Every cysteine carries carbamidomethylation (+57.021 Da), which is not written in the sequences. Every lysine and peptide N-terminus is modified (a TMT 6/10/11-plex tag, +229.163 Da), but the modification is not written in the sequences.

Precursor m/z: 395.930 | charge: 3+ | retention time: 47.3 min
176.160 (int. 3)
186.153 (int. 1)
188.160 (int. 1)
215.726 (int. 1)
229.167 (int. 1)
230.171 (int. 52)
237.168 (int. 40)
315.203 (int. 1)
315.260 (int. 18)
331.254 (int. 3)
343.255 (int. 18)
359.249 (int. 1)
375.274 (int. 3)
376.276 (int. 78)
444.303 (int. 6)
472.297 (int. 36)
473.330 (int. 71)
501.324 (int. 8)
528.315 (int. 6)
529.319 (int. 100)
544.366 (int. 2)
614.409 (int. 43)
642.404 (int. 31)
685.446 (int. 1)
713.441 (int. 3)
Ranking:
1. IEGLAPK: 0.90
PTMs: only the fixed ones; Calculated monoisotopic mass: 1184.7535 Da; Explained intensity: 96%; Backbone bonds with an ion: 6 of 6; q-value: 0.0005; Observed mass: 1184.768 Da; Order not shown by the fragments: none
Peak labels: b3 529.319; y1 376.276; y2 473.330; cleaved tag 230.171; a4 614.409; y2++ 237.168; b2 472.297; b4 642.404; b1 343.255; a1 315.260; a3 501.324; a2 444.303; b5 713.441; y3 544.366; y1-NH3 359.249; a5 685.446

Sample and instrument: The sample material stems from Mus musculus. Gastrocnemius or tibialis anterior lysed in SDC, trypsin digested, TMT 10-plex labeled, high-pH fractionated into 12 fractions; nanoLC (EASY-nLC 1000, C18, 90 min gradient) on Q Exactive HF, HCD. Conditions of this sample: material: skeletal muscle. Enzymatic digestion was performed using trypsin. Analysis was carried out on Q Exactive HF.